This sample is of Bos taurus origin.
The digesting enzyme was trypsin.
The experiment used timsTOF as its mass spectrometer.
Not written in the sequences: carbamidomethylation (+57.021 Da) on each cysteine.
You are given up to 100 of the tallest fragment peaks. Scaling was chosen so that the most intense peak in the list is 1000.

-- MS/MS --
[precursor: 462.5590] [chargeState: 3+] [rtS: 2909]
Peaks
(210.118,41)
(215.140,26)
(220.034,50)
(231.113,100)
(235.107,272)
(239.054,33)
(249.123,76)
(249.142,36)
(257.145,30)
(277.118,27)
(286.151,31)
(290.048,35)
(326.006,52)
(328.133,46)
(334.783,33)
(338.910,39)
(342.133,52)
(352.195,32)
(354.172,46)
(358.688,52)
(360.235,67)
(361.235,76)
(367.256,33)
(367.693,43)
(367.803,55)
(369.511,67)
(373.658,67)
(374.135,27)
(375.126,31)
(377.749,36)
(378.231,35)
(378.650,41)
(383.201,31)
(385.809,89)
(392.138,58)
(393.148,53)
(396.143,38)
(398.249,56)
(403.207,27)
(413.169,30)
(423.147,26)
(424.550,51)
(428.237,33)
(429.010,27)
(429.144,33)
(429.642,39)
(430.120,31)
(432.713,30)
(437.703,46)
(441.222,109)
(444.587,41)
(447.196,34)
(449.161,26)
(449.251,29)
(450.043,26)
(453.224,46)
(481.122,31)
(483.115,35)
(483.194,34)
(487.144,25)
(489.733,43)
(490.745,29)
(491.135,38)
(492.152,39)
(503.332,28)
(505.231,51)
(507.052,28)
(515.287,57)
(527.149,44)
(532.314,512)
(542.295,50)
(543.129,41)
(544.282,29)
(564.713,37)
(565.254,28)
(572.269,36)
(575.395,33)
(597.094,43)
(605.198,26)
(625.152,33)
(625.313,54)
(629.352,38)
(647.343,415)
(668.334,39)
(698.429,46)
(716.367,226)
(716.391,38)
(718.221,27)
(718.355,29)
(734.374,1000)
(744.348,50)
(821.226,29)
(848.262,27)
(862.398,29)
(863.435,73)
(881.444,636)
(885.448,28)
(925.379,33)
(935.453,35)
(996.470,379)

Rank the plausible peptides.
LEFDFSDATGKR (prob. 99%)

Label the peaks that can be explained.
215.14 -> a2+ | 235.11 -> internal-FS | 249.12 -> internal-EF-CO | 277.12 -> internal-EF | 358.69 -> y7-H2O++ | 360.24 -> y3+ | 367.69 -> y7++ | 432.71 -> y8-NH3++ | 441.22 -> y8++ | 489.73 -> y9-H2O++ | 505.23 -> b4+ | 515.29 -> y5-NH3+ | 532.31 -> y5+ | 572.27 -> y10++ | 647.34 -> y6+ | 716.37 -> y7-H2O+ | 734.37 -> y7+ | 863.44 -> y8-H2O+ | 881.44 -> y8+ | 925.38 -> b8+ | 996.47 -> y9+